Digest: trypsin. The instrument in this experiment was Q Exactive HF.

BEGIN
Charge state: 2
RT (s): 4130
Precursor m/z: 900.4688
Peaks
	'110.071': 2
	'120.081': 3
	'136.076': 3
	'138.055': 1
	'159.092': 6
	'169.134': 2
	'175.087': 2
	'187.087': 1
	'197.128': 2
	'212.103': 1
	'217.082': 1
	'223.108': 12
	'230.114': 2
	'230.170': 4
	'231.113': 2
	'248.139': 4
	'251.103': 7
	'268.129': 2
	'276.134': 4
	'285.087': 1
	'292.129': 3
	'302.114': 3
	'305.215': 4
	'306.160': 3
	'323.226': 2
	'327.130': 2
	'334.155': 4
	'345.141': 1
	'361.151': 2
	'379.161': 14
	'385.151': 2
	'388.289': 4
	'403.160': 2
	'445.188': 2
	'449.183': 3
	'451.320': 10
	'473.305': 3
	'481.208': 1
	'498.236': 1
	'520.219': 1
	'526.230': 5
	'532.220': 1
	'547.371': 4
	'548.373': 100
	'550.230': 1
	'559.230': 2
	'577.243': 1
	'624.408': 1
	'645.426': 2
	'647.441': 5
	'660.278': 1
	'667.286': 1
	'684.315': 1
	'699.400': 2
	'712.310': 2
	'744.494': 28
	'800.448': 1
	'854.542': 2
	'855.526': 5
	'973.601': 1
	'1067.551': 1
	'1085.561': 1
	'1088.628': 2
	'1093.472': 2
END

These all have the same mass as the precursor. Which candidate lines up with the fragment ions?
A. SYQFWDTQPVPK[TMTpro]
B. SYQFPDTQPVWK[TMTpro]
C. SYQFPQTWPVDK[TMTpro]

A (SYQFWDTQPVPK[TMTpro]). The matched b and y ions number 10 for A, 4 for B and 4 for C.

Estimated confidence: firm
Labelled peaks: 451.320 is y1; 548.373 is y2; 647.441 is y3; 744.494 is y4; 973.601 is y6; 1088.628 is y7; 251.103 is b2; 379.161 is b3; 526.230 is b4; 712.310 is b5; 855.526 is y5-NH3; 361.151 is b3-H2O; 223.108 is a2; 498.236 is a4; 684.315 is a5; 169.134 is internal-PV-CO; 197.128 is internal-PV; 212.103 is internal-TQ-H2O; 217.082 is internal-DT; 230.114 is internal-TQ; 248.139 is internal-QF-CO; 276.134 is internal-QF; 292.129 is internal-YQ; 302.114 is internal-WD; 306.160 is internal-FW-CO; 327.130 is internal-DTQ-H2O; 334.155 is internal-FW; 345.141 is internal-DTQ; 385.151 is internal-WDT-H2O; 403.160 is internal-WDT; 449.183 is internal-FWD; 550.230 is internal-FWDT; 577.243 is internal-QFWD; 120.081 is immonium F; 136.076 is immonium Y; 159.092 is immonium W; 305.215 is cleaved tag